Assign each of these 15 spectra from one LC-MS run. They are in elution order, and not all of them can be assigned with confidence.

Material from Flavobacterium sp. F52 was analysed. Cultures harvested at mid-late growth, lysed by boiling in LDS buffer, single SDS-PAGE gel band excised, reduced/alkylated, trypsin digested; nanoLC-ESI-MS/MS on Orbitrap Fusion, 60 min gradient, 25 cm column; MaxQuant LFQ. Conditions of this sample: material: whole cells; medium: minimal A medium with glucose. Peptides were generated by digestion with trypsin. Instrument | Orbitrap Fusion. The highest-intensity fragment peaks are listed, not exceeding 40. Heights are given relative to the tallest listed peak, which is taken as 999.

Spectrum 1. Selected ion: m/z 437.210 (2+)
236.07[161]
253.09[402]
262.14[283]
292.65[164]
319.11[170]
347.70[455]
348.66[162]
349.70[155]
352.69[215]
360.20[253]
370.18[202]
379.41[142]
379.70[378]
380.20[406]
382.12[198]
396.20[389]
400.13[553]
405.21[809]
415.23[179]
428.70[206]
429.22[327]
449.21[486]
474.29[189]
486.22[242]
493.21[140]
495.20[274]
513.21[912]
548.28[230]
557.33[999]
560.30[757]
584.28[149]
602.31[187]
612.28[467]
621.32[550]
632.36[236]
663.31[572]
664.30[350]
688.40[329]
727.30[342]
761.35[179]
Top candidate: unidentified

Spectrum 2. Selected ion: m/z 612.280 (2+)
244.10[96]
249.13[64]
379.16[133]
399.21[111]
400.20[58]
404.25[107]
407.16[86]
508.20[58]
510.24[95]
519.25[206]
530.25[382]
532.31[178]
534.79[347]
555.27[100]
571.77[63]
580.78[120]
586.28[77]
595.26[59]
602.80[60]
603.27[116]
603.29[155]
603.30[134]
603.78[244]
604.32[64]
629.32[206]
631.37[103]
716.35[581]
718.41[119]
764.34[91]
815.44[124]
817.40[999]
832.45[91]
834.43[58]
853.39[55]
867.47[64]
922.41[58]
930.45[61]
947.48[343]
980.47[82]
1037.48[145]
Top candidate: unidentified

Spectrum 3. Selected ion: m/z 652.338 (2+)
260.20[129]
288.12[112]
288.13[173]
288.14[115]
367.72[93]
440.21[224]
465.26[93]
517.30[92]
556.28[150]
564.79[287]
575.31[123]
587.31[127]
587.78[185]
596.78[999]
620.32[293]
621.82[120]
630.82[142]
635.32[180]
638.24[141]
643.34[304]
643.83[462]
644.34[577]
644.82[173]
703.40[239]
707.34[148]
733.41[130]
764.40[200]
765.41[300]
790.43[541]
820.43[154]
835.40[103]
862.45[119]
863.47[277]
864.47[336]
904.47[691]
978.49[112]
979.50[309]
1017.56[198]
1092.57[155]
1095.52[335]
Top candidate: no reliable match

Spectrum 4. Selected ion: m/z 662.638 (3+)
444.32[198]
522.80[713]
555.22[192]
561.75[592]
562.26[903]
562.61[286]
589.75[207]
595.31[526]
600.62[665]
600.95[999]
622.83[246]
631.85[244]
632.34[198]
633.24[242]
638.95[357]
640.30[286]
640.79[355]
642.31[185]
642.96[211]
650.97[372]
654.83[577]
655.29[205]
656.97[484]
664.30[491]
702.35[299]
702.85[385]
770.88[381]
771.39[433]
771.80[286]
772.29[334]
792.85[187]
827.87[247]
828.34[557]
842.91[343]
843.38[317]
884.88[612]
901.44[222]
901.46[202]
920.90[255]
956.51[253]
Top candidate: no reliable match

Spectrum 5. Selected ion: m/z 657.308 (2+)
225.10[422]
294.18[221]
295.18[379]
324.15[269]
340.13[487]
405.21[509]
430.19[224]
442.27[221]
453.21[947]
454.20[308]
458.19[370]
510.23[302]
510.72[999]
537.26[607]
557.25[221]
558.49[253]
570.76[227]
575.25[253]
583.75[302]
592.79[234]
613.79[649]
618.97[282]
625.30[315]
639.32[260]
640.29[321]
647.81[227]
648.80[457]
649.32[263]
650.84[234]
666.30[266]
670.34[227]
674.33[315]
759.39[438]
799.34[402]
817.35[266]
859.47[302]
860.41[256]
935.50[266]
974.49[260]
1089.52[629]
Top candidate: SHDLWHNEFK as its M+1 isotope
Probability: 85%
Peaks accounted for:
mz,ion
294.18,y2
537.26,y4
674.33,y5
860.41,y6
225.10,b2
340.13,b3
453.21,b4
510.23,b8^2+
583.75,b9^2+
405.21,y3-18
575.25,b9-17^2+
647.81,p-18^2+

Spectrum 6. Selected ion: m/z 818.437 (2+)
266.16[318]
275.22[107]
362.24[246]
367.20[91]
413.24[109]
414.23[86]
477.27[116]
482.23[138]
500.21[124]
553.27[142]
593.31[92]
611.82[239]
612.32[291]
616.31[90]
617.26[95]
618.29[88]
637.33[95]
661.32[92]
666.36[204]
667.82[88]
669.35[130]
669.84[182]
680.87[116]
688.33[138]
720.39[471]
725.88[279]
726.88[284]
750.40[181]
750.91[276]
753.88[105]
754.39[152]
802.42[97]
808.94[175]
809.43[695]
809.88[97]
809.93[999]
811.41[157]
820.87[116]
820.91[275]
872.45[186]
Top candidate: unidentified

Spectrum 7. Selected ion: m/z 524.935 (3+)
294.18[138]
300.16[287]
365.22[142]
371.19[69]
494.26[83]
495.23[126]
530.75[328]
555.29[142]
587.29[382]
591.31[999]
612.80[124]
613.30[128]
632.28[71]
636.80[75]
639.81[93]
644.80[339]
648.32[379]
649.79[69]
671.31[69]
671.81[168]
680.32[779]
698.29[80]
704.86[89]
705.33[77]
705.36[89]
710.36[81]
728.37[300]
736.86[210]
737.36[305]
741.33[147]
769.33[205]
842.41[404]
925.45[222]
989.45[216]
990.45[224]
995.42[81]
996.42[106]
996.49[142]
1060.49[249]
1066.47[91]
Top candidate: unknown
Several fragments fit a peptide of similar m/z: VLADLAM[+15.9949]NHPEAFK, charge 3, m/z 524.60; its peaks: y2 294.18, y3 365.22, y4 494.26, y5 591.31, y6 728.37, y7 842.41, y8 989.45, y9 1060.49

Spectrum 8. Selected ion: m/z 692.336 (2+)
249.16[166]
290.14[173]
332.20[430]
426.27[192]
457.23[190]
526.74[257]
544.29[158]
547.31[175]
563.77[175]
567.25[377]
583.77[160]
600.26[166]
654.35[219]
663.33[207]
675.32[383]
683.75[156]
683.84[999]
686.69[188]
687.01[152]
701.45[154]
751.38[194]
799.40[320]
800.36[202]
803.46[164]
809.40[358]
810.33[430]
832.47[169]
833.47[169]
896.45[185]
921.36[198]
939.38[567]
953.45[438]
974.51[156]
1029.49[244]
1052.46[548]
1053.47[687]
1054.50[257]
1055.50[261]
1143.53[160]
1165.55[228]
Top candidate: AFIIENENYDR
Probability: 70%
Runners-up: AFILENENYDR - 10%
Peaks accounted for (top candidate):
mz,ion
290.14,y2
567.25,y4
810.33,y6
939.38,y7
1052.46,y8
526.74,y8^2+
1165.55,y9
332.20,b3
921.36,y7-18
799.40,b7-18
1053.47,y8 iso1

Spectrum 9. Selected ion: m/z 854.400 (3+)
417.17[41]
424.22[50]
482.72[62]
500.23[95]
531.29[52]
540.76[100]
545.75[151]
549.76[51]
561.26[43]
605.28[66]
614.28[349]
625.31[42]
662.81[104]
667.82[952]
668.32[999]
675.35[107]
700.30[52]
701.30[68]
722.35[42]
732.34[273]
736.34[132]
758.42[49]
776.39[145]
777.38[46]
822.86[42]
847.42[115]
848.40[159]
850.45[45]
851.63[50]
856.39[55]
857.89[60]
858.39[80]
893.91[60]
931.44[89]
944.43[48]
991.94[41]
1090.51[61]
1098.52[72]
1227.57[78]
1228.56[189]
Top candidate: unknown
Several fragments fit a peptide of similar m/z: AETHNFPTTVEPFNGAATGSGGEIR, charge 3, m/z 854.07; its peaks: y5 531.29, b6 700.30, y8 776.39, y9 847.42, b10 1098.52, b11 1227.57

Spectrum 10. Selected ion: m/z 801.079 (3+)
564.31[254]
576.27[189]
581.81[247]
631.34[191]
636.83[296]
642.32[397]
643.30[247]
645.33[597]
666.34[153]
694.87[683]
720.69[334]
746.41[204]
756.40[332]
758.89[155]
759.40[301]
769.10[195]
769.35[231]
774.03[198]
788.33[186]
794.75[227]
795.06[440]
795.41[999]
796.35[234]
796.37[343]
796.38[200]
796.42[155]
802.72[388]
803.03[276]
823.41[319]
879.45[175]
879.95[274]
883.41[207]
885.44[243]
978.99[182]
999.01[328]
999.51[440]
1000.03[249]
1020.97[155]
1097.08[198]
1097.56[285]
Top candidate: none found

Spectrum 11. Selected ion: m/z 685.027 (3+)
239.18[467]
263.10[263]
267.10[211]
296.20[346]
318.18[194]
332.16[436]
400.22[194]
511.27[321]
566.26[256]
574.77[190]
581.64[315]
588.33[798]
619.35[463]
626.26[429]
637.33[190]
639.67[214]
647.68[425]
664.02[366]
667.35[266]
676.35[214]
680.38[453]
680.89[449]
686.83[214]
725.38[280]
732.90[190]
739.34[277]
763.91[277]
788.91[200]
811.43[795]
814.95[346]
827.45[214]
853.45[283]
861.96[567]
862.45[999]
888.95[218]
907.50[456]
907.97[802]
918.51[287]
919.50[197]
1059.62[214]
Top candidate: no reliable match

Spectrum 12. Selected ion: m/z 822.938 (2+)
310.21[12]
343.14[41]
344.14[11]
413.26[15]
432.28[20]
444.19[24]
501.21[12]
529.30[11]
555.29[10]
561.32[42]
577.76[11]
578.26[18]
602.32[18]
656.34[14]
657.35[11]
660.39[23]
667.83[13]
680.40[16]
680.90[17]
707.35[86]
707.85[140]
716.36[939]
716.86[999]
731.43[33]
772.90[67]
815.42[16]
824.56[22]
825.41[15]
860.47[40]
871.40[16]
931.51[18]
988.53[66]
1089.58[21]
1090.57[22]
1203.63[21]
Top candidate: no reliable match
Several fragments fit a peptide of similar m/z: VLPMNTGAEAVETALK, charge 2, m/z 822.44; its peaks: b3 310.21, y4 432.28, y5 561.32, b6 656.34, y6 660.39, y7 731.43, y8 860.47, y9 931.51, y10 988.53, y11 1089.58, y12 1203.63

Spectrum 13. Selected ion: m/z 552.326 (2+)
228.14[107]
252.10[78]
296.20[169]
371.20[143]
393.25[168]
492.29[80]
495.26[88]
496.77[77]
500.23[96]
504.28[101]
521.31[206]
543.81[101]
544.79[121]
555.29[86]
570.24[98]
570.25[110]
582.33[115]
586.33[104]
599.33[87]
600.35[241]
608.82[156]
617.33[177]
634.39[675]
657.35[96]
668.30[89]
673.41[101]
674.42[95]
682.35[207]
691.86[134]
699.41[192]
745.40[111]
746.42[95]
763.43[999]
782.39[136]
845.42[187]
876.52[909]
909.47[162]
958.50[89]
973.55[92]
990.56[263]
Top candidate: LNIELQFVK
Probability: 99%
Peaks accounted for:
mz,ion
393.25,y3
521.31,y4
634.39,y5
763.43,y6
876.52,y7
990.56,y8
504.28,y4-17
543.81,p-17^2+

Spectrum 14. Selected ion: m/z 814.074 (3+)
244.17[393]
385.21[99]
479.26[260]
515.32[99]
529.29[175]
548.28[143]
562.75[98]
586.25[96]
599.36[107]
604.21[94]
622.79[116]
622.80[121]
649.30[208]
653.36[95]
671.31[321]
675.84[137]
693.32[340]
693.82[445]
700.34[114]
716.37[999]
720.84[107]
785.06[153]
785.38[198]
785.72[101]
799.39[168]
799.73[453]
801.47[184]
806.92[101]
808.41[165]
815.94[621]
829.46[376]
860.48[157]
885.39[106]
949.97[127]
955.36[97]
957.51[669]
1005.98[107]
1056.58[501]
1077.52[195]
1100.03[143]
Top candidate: no peptide assigned

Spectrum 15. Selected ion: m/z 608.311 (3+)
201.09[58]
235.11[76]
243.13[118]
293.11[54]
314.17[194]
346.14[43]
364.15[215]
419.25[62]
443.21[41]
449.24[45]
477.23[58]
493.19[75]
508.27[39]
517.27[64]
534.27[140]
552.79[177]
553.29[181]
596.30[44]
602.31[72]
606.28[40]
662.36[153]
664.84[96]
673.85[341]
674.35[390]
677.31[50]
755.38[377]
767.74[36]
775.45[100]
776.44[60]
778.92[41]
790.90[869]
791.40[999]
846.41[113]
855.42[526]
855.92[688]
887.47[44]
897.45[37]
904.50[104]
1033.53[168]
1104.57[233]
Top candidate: no reliable match